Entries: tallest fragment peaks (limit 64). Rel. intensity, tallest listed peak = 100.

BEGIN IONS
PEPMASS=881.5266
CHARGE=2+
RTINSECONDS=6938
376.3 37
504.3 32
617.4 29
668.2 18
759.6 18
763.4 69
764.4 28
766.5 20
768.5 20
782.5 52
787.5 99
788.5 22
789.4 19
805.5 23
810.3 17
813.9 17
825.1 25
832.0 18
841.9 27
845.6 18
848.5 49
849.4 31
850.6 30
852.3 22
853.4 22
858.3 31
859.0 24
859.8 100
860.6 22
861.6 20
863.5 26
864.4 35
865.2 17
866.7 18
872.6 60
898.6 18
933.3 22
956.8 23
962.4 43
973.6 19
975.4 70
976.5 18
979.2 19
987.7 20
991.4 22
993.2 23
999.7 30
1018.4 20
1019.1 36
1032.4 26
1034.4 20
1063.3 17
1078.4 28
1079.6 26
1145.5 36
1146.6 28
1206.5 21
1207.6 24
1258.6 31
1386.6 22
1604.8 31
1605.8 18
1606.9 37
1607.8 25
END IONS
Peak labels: 376.3 is y1 +K[+229.1629], 504.3 is y2 +Q, 617.4 is y3 +I, 787.5 is y5 +GL, 999.7 is y7 +LV, 763.4 is b4, 975.4 is b6 +LV, 1032.4 is b7 +G, 1145.5 is b8 +L, 1258.6 is b9 +I, 1386.6 is b10 +Q, 858.3 is b5-H2O, 872.6 is prec-H2O^2+, 764.4 is b4 iso1, 788.5 is y5 iso1, 976.5 is b6 iso1
Candidate: [+229.1629]-GC[+125.0477]TFLVGLIQK[+229.1629] (prob. 0.99)
PTMs: a TMT 6/10/11-plex tag on the N-terminus, N-ethylmaleimide on C2 and a TMT 6/10/11-plex tag on K11 | Formula: C76[13C]8H138N16[15N]2O20S | Precursor mass error: +6.9 ppm | Matched intensity: 34% | Bond coverage: 6 of 10 | Order not fixed by the main ion series: G1-F4, L5-V6

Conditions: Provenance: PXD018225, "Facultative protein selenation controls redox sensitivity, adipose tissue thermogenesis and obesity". Species of origin: Mus musculus. Proteins were subjected to digestion with trypsin. For these measurements the instrument was LTQ Orbitrap Velos and fragmentation was done by CID. The fragment scans are low resolution (about ±0.5 m/z).